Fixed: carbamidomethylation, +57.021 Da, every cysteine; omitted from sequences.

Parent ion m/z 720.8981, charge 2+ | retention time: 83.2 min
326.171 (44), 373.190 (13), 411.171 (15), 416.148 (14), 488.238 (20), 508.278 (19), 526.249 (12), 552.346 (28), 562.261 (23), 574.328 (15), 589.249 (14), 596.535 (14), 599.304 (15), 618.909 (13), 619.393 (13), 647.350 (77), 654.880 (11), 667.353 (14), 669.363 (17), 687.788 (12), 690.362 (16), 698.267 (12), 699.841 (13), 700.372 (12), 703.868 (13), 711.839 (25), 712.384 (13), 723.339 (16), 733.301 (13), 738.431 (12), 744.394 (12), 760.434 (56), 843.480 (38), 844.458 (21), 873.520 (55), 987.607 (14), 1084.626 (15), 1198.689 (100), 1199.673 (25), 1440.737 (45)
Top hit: NQPDIIIWNLSK
Estimated confidence: 0.90
Other possibilities: none close
PTMs: none | Calculated monoisotopic mass: 1439.7773 Da | Mass error: +3.0 ppm | Source protein: Protein adenylyltransferase SelO, mitochondrial (SPAC20G4.05c, O13890) | Position in protein: 326-337 | Order not shown by the fragments: N1-Q2, P3-I5, W8-K12
Identified fragments: 647.350 -> y5; 760.434 -> y6; 873.520 -> y7; 1198.689 -> y10; 654.880 -> y11-H2O^2; 712.384 -> prec-NH3^2; 326.171 -> int PDI

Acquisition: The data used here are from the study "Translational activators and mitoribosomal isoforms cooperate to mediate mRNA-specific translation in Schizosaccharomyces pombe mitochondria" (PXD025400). Organism(s): Schizosaccharomyces pombe 927. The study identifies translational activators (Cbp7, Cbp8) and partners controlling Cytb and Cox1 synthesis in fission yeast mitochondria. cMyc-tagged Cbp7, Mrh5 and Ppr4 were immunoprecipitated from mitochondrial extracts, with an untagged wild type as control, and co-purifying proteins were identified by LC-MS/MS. Recorded for this sample: material: mitochondria; extract: anti-cMyc immunoprecipitate. Proteins were cut into peptides with trypsin. The instrument used was timsTOF Pro.